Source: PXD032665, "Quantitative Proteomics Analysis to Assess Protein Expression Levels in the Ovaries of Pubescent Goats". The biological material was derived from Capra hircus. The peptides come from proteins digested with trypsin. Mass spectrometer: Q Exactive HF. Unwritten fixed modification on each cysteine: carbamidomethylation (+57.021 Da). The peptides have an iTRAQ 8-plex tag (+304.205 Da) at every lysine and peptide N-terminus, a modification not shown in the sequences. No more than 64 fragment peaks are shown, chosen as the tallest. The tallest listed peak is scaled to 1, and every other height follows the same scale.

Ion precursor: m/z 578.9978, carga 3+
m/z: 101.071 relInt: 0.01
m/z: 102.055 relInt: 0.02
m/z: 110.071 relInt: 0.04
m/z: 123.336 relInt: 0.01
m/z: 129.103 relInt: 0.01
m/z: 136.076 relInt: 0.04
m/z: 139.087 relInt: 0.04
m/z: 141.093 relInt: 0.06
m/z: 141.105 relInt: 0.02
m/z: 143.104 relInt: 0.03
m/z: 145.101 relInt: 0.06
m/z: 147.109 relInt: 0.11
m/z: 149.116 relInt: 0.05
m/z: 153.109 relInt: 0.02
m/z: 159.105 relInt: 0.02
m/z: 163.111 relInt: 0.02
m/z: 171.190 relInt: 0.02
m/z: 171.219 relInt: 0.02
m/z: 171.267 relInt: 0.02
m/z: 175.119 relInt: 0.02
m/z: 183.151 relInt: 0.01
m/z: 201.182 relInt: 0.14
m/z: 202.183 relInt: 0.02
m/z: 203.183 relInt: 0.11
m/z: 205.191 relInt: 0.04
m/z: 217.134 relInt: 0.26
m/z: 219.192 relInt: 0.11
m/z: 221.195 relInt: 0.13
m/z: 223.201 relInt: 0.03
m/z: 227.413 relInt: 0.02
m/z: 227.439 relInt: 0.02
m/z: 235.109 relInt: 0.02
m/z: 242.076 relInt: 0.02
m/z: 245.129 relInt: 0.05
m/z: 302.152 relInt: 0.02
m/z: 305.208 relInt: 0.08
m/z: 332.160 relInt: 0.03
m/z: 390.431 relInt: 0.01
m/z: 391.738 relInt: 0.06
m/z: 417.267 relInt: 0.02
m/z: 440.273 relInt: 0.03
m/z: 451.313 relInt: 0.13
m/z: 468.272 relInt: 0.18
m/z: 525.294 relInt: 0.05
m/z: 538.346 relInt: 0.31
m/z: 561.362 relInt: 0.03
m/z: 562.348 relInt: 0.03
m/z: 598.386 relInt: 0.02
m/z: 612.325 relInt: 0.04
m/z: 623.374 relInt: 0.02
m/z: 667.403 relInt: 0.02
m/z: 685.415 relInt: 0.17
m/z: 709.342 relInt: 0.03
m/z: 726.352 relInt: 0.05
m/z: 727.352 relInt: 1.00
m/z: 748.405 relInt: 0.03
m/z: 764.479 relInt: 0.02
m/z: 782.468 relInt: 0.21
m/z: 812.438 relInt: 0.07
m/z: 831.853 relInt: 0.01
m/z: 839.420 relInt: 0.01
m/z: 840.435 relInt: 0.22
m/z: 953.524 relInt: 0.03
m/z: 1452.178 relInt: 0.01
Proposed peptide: YGSDIIPFSK (very strong)
Modifications: only the fixed ones
Monoisotopic mass: 1733.9813 Da
Precursor mass error: -5.6 ppm
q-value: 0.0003
Neutral mass: 1733.972 Da
Residues whose order the peaks leave open: none
Fragment matches:
  727.352 b4
  538.346 y2
  217.134 int(PF-CO)
  840.435 b5
  782.468 y4
  468.272 b1
  685.415 y3
  451.313 y1
  812.438 a5
  391.738 y4++
  245.129 int(PF)
  525.294 b2
  612.325 b3
  136.076 Imm-Y
  440.273 a1
  332.160 int(PFS)
  709.342 b4-H2O
  953.524 b6
  667.403 y3-H2O